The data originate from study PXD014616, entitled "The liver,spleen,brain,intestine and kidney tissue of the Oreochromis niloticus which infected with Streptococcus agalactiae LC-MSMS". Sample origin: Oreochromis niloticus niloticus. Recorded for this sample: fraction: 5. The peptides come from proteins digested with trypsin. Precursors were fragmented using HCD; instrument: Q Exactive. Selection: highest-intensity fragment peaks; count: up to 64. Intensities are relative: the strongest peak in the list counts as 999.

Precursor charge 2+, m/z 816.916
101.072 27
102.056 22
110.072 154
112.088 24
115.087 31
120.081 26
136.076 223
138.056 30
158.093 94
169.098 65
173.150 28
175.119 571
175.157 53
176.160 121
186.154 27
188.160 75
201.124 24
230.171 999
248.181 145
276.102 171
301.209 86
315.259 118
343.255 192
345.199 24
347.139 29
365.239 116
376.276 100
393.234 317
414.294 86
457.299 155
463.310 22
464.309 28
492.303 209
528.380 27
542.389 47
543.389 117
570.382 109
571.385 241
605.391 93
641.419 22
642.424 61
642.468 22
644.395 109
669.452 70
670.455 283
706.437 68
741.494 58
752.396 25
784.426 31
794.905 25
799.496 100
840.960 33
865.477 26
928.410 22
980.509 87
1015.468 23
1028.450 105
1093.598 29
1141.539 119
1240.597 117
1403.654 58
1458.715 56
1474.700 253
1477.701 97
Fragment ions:
175.12  y1
1028.45  y9
1141.54  y10
1240.60  y11
393.23  b1
492.30  b2
605.39  b3
706.44  b4
980.51  b7
1093.60  b8
1458.72  b11
158.09  y1-NH3
365.24  a1
464.31  a2
112.09  imm(R-NH3)
136.08  imm(Y)
230.17  cleaved tag
Suggested sequence: (tmt)-YVLTC(cam)GGLYSDR (confidence 99%)
Modified residues: a TMT 6/10/11-plex tag on the N-terminus and carbamidomethylation on C5 | Theoretical neutral mass: 1631.8180 Da | Intensity explained: 47% | Backbone bonds with an ion: 7 of 11 | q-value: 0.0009 | Protein match: L-2-hydroxyglutarate dehydrogenase, mitochondrial (L2HGDH, I3IVG9)